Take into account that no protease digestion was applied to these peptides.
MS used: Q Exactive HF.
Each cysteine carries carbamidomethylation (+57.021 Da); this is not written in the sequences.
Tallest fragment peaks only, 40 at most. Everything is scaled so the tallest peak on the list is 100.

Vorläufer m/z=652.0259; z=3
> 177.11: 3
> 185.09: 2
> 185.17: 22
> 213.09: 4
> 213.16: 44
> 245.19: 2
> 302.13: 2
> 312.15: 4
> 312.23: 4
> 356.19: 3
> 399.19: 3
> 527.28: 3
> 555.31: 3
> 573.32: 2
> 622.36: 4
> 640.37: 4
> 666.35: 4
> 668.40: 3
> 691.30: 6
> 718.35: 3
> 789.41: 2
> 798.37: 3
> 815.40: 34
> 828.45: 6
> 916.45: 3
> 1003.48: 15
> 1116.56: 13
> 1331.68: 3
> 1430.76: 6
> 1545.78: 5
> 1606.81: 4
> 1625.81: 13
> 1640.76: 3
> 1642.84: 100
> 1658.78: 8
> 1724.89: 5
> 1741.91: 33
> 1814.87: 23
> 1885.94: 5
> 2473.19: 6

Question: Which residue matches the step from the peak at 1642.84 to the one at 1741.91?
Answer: Gap: 99.07 | Match: valine (V) | Residue mass: 99.07

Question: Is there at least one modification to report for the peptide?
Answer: The answer is no.

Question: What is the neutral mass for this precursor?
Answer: By the relation M = (m/z − 1.00728) × 3, M is 1953.056 Da.

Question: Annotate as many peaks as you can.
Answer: internal-PD-CO at 185.09, a2 at 185.17, internal-PD at 213.09, b2 at 213.16, internal-DVS at 302.13, internal-VPD at 312.15, b3 at 312.23, internal-PDVS at 399.19, internal-PDVSK at 527.28, internal-PDVSKL at 640.37, y13^2+ at 666.35, y7 at 718.35, y8-NH3 at 798.37, y8 at 815.40, y9 at 916.45, y10 at 1003.48, y11 at 1116.56, y13 at 1331.68, y14 at 1430.76, y15 at 1545.78, y16-NH3 at 1625.81, y16 at 1642.84, y17-NH3 at 1724.89, y17 at 1741.91

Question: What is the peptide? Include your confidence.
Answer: IVVPDVSKLSTPGARAETN
Estimated confidence: 99%

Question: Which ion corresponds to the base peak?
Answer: It is y16 at m/z 1642.84: the last 16 residues (PDVSKLSTPGARAETN), charge 1+.